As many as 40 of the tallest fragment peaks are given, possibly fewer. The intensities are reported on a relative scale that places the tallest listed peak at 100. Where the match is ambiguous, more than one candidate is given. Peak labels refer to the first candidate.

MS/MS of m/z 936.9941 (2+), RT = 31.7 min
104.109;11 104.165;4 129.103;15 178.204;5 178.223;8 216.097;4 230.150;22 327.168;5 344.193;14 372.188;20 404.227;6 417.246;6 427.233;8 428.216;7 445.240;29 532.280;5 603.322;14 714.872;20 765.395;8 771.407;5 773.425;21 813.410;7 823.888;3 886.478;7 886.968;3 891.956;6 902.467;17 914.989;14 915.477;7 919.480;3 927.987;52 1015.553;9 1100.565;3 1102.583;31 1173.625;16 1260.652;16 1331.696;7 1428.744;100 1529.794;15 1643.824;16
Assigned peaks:
ion	m/z
y_4	404.227
y_5	532.280
y_6	603.322
y_8	773.425
y_9	902.467
y_10	1015.553
y_11	1102.583
y_12	1173.625
y_13	1260.652
y_14	1331.696
y_15	1428.744
y_15++	714.872
y_16	1529.794
y_16++	765.395
y_17	1643.824
y_18++	886.478
b_2	230.150
b_3	344.193
b_4	445.240
b_8	771.407
b_11	1100.565
y_17-H2O++	813.410
b_3-NH3	327.168
b_4-H2O	427.233
b_4-NH3	428.216
a_4	417.246
precursor-H2O++	927.987
internal NT	216.097
internal AQTA	372.188
y_18++ iso1	886.968
First choice: TKNTPASASLEGLAQTAGR
Probability correct: 0.99
Mods: none
Elemental formula: C77H133N25O29
Theoretical neutral mass: 1871.9701 Da
Matched intensity: 87%
Neutral mass: 1871.974 Da
Stretches of unproven order: G12-L13, T16-R19

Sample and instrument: Conditions of this sample: run type: standard; material: synthetic tryptic peptide pool. Data were collected with HCD fragmentation on Orbitrap Fusion ETD. Material: synthetic peptides.